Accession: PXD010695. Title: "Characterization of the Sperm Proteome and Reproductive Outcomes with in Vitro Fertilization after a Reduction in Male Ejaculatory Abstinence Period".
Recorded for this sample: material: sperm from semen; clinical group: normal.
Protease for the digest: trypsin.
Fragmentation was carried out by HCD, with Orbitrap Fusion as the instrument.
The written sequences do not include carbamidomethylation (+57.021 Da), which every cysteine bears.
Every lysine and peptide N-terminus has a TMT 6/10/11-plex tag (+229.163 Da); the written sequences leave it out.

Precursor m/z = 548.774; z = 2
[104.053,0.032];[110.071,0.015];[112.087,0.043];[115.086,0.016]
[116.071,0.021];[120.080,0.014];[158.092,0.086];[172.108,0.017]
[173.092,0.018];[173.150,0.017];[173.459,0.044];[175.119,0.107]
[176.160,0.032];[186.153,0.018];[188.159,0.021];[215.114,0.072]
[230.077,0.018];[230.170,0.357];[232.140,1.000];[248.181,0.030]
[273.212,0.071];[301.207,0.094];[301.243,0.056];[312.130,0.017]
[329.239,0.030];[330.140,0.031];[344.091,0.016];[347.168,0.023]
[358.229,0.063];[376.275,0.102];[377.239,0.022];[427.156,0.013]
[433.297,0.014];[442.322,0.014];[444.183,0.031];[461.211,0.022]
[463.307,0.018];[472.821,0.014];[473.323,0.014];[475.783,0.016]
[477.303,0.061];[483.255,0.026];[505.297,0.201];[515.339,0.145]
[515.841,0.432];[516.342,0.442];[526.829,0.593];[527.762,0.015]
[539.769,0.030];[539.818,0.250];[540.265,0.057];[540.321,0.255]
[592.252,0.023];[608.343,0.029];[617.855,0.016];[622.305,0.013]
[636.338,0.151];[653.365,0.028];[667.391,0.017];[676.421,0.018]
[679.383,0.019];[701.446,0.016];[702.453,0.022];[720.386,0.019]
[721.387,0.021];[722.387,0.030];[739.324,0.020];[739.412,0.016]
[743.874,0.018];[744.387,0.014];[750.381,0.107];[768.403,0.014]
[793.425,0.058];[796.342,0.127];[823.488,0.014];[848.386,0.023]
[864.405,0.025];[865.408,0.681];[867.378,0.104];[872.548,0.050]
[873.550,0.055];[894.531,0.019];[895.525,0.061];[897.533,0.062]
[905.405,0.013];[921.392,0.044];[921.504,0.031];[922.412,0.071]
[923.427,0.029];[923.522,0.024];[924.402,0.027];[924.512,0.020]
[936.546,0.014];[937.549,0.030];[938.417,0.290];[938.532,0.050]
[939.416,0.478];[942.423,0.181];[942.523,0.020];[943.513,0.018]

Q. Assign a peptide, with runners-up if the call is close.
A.
1) AGFMNDGR, 99%

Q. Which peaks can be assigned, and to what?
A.
232.140,y2+
865.408,b6+
230.170,whole tag
505.297,b3+
636.338,b4+
796.342,y7+
750.381,b5+
175.119,y1+
301.207,b1+
158.092,y1-NH3+
215.114,y2-NH3+
273.212,a1+
358.229,b2+
477.303,a3+
540.265,parent-NH3++
112.087,R-NH3 immonium
104.053,M immonium
330.140,y3-NH3+
444.183,y4-NH3+
539.769,parent-H2O++
722.387,a5+
608.343,a4+
347.168,y3+
848.386,b6-NH3+
592.252,y5+
461.211,y4+
739.324,y6+
120.080,F immonium
905.405,b7-NH3+